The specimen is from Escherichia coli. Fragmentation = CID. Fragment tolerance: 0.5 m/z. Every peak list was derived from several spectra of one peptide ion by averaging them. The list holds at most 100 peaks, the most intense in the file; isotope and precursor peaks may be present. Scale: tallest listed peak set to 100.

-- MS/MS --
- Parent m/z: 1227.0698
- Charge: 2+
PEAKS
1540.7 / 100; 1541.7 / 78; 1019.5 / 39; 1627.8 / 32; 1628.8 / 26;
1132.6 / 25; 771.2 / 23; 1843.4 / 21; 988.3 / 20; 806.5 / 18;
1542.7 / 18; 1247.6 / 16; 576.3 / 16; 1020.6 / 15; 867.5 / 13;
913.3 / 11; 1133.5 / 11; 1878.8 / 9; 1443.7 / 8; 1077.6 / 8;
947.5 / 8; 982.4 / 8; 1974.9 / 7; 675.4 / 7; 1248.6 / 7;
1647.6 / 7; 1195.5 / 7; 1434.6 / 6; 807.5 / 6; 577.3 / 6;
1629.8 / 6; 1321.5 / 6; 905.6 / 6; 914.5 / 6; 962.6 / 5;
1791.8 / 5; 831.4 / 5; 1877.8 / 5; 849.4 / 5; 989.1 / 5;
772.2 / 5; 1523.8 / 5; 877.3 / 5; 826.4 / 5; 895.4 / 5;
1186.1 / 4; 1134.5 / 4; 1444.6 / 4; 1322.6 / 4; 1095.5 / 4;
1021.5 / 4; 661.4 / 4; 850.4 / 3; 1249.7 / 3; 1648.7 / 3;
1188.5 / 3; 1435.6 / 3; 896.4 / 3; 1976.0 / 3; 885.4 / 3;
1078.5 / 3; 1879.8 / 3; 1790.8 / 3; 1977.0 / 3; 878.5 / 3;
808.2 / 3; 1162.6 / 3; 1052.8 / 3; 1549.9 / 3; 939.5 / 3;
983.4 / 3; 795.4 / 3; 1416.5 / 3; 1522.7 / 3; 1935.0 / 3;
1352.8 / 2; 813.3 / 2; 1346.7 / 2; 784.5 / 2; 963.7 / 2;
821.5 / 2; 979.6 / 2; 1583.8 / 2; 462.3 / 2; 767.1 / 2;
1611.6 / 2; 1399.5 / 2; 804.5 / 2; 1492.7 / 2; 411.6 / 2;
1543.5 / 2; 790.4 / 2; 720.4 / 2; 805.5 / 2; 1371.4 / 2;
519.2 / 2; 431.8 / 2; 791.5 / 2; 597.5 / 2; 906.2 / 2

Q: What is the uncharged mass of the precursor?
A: The neutral mass is 2452.125 Da, from (m/z − 1.00728) × 2.

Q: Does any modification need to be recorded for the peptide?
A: The answer is yes: oxidation on M1.

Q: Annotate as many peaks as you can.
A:
y4: 462.3
y5: 519.2
y6: 576.3
y7: 675.4
y8: 806.5
y9: 905.6
y10: 962.6
y11: 1019.5
y12: 1132.6
y13: 1247.6
y14: 1346.7
y15: 1443.7
y16: 1540.7
y16^2: 771.2
y17: 1627.8
y18: 1790.8
y20^2: 988.3
b7: 826.4
b8: 913.3
b12: 1321.5
b13: 1434.6
b16: 1647.6
b18: 1877.8
y16-18: 1522.7
y16-17: 1523.8
b7-18: 808.2
b11-18: 1188.5
b13-18: 1416.5
a8: 885.4
a9: 982.4
y6+i: 577.3
y8+i: 807.5
y10+i: 963.7
y11+i: 1020.6
y12+i: 1133.5
y13+i: 1248.6
b12+i: 1322.6
b13+i: 1435.6
y15+i: 1444.6
y16+i: 1541.7
y17+i: 1628.8
b16+i: 1648.7

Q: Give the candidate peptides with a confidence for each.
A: M(ox)SDEPSYSPPVDIGGVMVGGTVSR (near certain)

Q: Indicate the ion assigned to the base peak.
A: At m/z 1540.7: y16, corresponding to the last 16 residues (PPVDIGGVMVGGTVSR), charge 1+.

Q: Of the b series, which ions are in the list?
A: b7, b8, b12, b13, b16 and b18.

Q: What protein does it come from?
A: NADPH-dependent curcumin reductase (curA, P76113), residues 58 to 81.